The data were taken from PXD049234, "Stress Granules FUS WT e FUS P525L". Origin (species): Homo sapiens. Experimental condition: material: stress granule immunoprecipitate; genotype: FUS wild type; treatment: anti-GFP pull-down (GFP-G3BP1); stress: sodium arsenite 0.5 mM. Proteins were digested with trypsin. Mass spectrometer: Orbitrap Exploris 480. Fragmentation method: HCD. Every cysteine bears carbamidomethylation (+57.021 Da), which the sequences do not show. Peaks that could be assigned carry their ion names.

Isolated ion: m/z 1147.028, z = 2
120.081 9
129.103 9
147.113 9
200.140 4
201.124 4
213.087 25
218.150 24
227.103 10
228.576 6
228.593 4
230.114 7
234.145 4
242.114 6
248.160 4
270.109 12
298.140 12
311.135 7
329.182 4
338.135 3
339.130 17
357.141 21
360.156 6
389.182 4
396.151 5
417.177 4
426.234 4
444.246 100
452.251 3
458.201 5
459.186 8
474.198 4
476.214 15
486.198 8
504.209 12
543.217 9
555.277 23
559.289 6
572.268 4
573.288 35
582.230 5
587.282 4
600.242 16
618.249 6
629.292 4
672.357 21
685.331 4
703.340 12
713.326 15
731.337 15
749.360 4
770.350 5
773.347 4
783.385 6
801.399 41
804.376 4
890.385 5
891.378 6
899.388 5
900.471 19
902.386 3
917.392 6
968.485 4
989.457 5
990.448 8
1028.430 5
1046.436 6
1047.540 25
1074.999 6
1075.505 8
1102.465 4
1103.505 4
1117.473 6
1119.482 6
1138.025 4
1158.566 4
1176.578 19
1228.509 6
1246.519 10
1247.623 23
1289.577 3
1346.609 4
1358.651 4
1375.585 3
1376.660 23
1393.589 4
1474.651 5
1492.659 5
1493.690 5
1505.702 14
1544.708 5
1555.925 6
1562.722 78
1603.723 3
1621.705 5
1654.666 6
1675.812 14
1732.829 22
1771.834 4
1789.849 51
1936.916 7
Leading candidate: none found
Observed mass: 2292.041 Da